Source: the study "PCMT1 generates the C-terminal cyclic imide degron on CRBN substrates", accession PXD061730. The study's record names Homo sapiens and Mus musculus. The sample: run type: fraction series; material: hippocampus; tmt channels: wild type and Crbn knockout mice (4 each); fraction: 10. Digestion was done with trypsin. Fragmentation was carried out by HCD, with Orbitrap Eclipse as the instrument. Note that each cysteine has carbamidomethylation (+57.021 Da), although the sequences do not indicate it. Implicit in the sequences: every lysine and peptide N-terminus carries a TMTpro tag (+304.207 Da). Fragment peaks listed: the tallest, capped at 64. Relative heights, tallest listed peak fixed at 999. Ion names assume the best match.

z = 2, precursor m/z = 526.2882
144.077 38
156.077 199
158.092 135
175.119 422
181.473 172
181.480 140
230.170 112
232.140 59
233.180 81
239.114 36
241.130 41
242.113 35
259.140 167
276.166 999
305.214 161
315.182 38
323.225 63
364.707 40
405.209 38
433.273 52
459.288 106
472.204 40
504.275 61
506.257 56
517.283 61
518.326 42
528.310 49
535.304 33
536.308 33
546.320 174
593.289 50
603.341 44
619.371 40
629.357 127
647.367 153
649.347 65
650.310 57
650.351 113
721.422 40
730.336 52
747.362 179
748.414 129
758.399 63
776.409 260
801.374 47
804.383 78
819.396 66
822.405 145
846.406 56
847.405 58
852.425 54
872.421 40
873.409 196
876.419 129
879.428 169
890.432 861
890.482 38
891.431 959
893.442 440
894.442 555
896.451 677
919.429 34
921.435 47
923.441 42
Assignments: 175.12 y1+ +R; 276.17 y2+ +T; 405.21 y3+ +E; 506.26 y4+ +T; 593.29 y5+ +S; 650.31 y6+ +G; 459.29 b2+ +PG; 546.32 b3+ +S; 647.37 b4+ +T; 776.41 b5+ +E; 158.09 y1-NH3+; 259.14 y2-NH3+; 528.31 b3-H2O+; 629.36 b4-H2O+; 758.40 b5-H2O+; 518.33 a3+; 619.37 a4+; 748.41 a5+; 517.28 precursor-H2O++; 305.21 cleaved tag
Possible peptides:
1. PGSTETR	99%
Mods: only the fixed ones | Molecular formula: C37[13C]7H75N11[15N]2O16 | Calculated mass: 1050.5630 Da | Mass error: -1.1 ppm | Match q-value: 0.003 | From protein: Lupus La protein homolog (Ssb, P32067) | Neutral mass: 1050.562 Da | Order not fixed by the main ion series: none